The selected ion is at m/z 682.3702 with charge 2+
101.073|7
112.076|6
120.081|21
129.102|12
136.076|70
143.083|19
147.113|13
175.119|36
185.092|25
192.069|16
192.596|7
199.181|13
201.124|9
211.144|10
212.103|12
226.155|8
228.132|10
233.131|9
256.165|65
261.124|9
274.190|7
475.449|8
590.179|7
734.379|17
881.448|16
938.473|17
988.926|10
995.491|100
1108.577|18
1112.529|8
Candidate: AALIGGFSATSNVR (99%)
Modified residues: none; Chemical formula: C59H98N18O19; Error: +0.2 ppm; Matched intensity: 56%; Source protein: Nicotinate phosphoribosyltransferase (pncB, O32090); Residues: 178-191; Species: Bacillus subtilis; Precursor neutral mass: 1362.726 Da; Residues the ladder does not order: S8-N12
Annotated peaks:
immonium F 120.081
b2 143.083
y1 175.119
int(IGG) 228.132
b3 256.165
y2 274.190
y7 734.379
y8 881.448
y9 938.473
y10 995.491
y11 1108.577

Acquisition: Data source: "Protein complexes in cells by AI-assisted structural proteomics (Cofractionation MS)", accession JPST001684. The material is from Bacillus subtilis subsp. subtilis str. 168. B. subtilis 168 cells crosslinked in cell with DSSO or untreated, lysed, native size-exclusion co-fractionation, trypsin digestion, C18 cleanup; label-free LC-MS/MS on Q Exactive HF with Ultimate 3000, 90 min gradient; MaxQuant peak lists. The sample: strain: 168. Enzyme: trypsin.